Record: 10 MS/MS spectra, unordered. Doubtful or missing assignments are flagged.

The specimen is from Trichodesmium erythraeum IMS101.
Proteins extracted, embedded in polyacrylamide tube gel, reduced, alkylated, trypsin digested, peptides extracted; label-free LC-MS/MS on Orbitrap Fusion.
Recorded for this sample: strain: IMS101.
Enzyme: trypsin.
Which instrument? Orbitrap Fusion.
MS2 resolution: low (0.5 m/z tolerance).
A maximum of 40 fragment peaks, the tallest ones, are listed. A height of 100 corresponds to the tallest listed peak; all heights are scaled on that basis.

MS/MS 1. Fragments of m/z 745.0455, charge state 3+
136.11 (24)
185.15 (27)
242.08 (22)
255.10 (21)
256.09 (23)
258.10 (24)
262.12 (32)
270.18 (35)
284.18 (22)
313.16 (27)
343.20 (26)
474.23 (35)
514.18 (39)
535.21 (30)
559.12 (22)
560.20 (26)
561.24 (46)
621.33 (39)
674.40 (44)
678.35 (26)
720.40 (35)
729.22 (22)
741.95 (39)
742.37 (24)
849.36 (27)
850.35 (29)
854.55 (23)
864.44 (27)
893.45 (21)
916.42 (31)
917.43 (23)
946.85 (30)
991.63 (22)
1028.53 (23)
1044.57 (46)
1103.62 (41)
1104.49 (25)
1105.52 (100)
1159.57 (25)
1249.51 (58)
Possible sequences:
1. LVGAPPGYVGYDQGGQLSEAVR (confidence 90%)
Modified residues: none; Protein: Chaperone protein ClpB (clpB, Q10YU4); Organism: Trichodesmium erythraeum; Stretches of unproven order: L1-G3, G7-V9, G10-Y11, G14-Q16, E19-R22
Peak identities:
136.11  imm. Y
185.15  a2
242.08  a3
256.09  y2-18
270.18  b3
313.16  a4
474.23  y4
535.21  b6
561.24  y5
674.40  y6
850.35  y16(2+)
854.55  b9
893.45  b10-18
916.42  y9
917.43  y9 M+1
946.85  y18(2+)
1044.57  y10
1159.57  y11

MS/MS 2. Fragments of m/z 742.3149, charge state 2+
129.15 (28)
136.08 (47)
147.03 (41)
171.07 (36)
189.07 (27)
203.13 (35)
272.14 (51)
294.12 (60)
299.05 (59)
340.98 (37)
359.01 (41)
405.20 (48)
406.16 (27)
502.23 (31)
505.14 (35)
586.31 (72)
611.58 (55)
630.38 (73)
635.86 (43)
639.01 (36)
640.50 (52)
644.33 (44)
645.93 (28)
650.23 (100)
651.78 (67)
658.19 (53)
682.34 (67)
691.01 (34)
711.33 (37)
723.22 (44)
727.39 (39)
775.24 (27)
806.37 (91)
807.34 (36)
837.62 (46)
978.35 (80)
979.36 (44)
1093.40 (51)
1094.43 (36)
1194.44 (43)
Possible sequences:
1. STTTDGDGYYEFK (confidence 99%)
Modified residues: none; Protein: Peptidase S8 and S53, subtilisin, kexin, sedolisin (Tery_0117, Q11A60); Organism: Trichodesmium erythraeum; Stretches of unproven order: S1-T2, G6-D7, G8-Y9, Y10-E11
Peak identities:
129.15  y1-18
136.08  imm. Y
147.03  y1
171.07  b2-18
189.07  b2
272.14  b3-18
294.12  y2
586.31  y4
806.37  y6
807.34  y6 M+1
978.35  y8
979.36  y8 M+1
1093.40  y9
1094.43  y9 M+1
1194.44  y10

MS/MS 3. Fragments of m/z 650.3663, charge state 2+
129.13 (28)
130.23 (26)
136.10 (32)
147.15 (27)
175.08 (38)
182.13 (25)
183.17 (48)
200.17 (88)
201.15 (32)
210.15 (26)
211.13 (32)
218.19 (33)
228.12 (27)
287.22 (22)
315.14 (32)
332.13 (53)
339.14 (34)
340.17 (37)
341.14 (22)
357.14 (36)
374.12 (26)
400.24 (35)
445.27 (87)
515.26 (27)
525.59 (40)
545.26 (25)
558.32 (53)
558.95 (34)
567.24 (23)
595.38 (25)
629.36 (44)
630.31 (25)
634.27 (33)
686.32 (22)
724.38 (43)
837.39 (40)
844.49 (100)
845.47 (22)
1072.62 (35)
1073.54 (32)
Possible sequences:
1. QVEVSQAILNAK (confidence 99%)
Modified residues: none; Protein: magnesium chelatase (Tery_0866, Q117Q2); Organism: Trichodesmium erythraeum; Stretches of unproven order: Q1-V2, S5-Q6
Peak identities:
129.13  y1-18
147.15  y1
200.17  a2 or y2-18
210.15  b2-18
211.13  b2-17
218.19  y2
228.12  b2
315.14  y6(2+) or y3-17
332.13  y3
339.14  b3-18
340.17  b3-17
357.14  b3
445.27  y4
515.26  a5
558.32  y5
629.36  y6
724.38  b7-18
837.39  b8-18
844.49  y8
845.47  y8 M+1
1072.62  y10

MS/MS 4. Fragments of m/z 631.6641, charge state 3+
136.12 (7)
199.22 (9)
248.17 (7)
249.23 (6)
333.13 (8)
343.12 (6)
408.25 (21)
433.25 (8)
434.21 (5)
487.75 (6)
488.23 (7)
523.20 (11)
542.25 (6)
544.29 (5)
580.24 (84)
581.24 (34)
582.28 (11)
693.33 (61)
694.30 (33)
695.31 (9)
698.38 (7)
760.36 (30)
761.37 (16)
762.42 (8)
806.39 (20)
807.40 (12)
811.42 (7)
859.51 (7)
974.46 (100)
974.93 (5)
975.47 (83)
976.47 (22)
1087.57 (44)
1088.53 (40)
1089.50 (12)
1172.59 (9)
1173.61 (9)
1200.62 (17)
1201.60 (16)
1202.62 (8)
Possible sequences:
1. YLRPTEVDLLIGDC[+57.0215]TK (confidence 99%)
Modified residues: carbamidomethylation on C14; Protein: GDP-mannose 4,6-dehydratase (gmd, Q118X8); Organism: Trichodesmium erythraeum; Stretches of unproven order: Y1-R3, P4-E6, T15-K16
Peak identities:
248.17  y2
408.25  y3
433.25  b3
488.23  b8(2+)
523.20  y4
544.29  b9(2+)
580.24  y5
581.24  y5 M+1
693.33  y6
694.30  y6 M+1
760.36  b6
761.37  b6 M+1
806.39  y7
807.40  y7 M+1
859.51  b7
974.46  b8
1087.57  b9
1200.62  b10

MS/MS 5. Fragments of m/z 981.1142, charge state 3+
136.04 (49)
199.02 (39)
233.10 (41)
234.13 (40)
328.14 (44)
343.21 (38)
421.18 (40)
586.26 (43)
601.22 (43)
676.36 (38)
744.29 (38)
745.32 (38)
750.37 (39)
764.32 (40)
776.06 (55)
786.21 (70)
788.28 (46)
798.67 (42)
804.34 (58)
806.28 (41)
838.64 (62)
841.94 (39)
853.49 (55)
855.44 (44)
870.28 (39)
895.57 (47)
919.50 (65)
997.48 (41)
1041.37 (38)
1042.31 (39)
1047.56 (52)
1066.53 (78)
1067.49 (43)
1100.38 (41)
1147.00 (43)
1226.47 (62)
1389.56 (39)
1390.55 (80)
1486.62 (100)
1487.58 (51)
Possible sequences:
1. LKEM[+15.9949]ASELEFNFPYC[+57.0215]FDETQEVAK (confidence 90%)
Modified residues: oxidation on M4 and carbamidomethylation on C15; Protein: Redoxin (Tery_3842, Q10XZ0); Organism: Trichodesmium erythraeum; Stretches of unproven order: L1-S6, E7-E9, F10-F12, E18-K24
Peak identities:
136.04  imm. Y
343.21  a3
676.36  b6
744.29  y12(2+)
804.34  y7
919.50  y8
1047.56  b9
1066.53  y9
1067.49  y9 M+1
1226.47  y10
1389.56  y11
1486.62  y12
1487.58  y12 M+1

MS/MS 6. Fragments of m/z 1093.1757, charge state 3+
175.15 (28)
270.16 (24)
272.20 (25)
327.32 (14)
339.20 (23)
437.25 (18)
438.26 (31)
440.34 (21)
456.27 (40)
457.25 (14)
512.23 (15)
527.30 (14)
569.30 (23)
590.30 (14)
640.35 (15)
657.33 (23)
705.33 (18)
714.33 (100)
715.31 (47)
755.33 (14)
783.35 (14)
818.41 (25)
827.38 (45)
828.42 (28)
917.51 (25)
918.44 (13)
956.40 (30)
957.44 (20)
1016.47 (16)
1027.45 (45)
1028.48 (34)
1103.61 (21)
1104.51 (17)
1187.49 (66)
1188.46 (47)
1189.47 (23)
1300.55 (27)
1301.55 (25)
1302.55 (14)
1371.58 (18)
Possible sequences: no confident match

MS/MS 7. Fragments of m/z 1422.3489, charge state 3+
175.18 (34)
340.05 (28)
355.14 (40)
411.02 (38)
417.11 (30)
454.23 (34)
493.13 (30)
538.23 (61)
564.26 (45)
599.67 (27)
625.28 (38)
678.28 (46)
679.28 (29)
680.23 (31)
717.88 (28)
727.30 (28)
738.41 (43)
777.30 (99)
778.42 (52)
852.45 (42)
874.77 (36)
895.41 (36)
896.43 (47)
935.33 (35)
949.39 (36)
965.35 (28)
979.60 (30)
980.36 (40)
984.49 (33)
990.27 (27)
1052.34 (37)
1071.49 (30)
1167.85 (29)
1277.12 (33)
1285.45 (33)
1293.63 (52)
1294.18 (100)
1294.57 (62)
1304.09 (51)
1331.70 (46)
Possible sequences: no confident match

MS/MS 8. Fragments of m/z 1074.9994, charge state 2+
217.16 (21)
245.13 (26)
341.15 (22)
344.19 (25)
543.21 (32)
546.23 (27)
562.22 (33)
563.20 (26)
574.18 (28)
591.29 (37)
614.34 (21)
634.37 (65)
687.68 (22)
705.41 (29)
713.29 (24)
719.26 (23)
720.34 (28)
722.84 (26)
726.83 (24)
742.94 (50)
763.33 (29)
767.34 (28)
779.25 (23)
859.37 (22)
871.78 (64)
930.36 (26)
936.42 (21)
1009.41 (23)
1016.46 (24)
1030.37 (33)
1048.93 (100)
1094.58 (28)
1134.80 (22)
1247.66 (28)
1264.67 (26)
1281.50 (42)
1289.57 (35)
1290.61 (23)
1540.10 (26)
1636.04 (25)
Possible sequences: unassigned

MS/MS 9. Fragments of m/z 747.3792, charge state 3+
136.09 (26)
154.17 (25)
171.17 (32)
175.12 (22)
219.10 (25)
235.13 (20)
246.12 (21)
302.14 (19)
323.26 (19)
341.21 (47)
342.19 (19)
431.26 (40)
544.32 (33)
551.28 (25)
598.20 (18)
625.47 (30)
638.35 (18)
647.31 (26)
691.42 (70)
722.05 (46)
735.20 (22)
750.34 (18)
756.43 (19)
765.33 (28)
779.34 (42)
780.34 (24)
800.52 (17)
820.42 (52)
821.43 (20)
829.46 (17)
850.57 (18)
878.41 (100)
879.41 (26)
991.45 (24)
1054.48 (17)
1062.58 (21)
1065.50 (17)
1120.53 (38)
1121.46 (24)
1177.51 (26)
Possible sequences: no confident match

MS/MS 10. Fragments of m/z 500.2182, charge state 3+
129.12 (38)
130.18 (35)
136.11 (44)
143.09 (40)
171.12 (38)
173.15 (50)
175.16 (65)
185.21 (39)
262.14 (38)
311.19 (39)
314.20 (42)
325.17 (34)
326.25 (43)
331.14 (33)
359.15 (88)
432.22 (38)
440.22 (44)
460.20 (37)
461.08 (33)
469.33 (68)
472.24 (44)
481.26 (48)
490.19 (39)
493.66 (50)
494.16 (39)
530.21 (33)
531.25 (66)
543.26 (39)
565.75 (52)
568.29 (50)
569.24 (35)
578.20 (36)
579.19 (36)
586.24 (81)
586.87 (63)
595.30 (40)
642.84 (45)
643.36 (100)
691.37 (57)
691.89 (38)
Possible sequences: none found